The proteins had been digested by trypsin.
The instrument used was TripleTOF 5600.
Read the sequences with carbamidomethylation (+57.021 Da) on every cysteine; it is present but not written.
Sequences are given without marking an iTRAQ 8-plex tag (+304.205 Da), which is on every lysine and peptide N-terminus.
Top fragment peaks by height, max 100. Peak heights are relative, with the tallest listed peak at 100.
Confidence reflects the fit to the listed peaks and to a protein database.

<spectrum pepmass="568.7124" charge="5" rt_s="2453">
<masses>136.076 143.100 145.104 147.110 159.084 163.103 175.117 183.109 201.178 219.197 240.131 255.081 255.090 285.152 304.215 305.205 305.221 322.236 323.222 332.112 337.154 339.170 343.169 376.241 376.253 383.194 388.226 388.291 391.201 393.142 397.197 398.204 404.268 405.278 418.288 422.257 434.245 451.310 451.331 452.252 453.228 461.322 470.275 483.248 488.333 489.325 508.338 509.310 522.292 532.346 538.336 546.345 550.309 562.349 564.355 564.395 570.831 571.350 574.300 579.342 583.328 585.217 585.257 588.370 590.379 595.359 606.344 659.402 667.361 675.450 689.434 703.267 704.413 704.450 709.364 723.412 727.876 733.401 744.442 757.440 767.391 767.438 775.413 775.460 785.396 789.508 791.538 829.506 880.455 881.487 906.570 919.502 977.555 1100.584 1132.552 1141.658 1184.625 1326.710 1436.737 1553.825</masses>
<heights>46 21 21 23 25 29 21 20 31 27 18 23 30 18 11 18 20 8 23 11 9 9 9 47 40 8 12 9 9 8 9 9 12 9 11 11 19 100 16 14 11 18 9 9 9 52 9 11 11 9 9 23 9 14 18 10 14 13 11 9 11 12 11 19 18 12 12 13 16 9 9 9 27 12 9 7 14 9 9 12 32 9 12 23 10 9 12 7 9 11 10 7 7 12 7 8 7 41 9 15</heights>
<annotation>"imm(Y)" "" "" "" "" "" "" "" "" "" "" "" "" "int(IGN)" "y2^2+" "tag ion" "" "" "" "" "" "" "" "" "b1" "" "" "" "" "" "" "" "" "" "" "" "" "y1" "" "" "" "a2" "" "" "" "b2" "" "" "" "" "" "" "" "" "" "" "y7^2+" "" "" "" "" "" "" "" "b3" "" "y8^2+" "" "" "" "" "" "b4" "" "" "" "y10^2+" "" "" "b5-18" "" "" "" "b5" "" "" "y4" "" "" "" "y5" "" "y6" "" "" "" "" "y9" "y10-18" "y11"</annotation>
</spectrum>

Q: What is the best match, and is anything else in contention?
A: ALTNAIGNLNVQDAYADALRK
Estimated probability: 99%

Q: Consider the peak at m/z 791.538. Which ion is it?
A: m/z 791.538 is assigned as y4, that is, the last 4 residues (ALRK), charge 1+.

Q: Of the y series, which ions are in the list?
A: y1, y2, y4, y5, y6, y7, y8, y9, y10 and y11.

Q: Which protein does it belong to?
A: Alpha-1,4 glucan phosphorylase (Ahy_B01g051884, A0A445AN05), residues 106 to 126; it is shared, with other genes numbering 1.